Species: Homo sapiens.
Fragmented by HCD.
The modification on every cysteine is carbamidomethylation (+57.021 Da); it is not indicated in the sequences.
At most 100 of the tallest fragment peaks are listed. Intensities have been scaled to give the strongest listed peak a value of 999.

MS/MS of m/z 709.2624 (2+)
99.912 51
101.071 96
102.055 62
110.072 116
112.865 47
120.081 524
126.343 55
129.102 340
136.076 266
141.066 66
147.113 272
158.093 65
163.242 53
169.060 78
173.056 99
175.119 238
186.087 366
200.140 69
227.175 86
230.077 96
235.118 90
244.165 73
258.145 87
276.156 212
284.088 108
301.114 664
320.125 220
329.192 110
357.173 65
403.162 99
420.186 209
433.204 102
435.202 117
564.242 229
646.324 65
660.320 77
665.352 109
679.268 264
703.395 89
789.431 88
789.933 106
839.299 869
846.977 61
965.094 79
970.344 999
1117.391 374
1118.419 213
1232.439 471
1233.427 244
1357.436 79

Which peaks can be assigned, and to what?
[(102.055, "imm(E)"), (120.081, "imm(F)"), (158.093, "a2"), (169.060, "b2-NH3"), (175.119, "y1"), (186.087, "b2"), (230.077, "int(ND)"), (284.088, "b3-NH3"), (301.114, "b3"), (435.202, "y3"), (564.242, "y4"), (679.268, "y5"), (839.299, "y6"), (970.344, "y7"), (1232.439, "y9")]

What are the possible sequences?
ANDFMCDEMER (0.99)

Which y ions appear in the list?
y1, y3, y4, y5, y6, y7 and y9.

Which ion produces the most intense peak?
Peak at m/z 970.344, assigned y7: the last 7 residues (MCDEMER), charge 1+.